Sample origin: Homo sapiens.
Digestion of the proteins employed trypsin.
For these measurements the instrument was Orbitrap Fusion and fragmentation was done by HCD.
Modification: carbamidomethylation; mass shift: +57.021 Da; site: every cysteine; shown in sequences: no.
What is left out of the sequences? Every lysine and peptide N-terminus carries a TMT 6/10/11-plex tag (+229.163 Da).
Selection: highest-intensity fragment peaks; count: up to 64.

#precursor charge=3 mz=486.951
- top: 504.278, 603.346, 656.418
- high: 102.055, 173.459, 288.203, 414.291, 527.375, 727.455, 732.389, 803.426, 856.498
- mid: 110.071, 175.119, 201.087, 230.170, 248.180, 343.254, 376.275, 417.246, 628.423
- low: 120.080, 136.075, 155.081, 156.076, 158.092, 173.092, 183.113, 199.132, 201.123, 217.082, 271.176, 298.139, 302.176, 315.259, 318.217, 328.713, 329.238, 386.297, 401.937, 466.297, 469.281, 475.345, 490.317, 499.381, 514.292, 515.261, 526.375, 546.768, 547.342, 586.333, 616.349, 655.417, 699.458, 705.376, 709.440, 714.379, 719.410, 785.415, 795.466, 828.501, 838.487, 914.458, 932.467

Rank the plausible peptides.
1. LALEAEVSELR (0.99)

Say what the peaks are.
- y1, 175.119
- y2, 288.203
- y3, 417.246
- y4, 504.278
- y5, 603.346
- y5^2, 302.176
- y6, 732.389
- y7, 803.426
- y8, 932.467
- b1, 343.254
- b2, 414.291
- b3, 527.375
- b4, 656.418
- b5, 727.455
- b6, 856.498
- y1-NH3, 158.092
- y2-NH3, 271.176
- y6-H2O, 714.379
- y7-H2O, 785.415
- y8-H2O, 914.458
- b5-H2O, 709.440
- b6-H2O, 838.487
- a1, 315.259
- a2, 386.297
- a3, 499.381
- a4, 628.423
- a5, 699.458
- a6, 828.501
- int. EA-CO, 173.092
- int. EA, 201.087
- int. SE, 217.082
- immonium E, 102.055
- intact tag, 230.170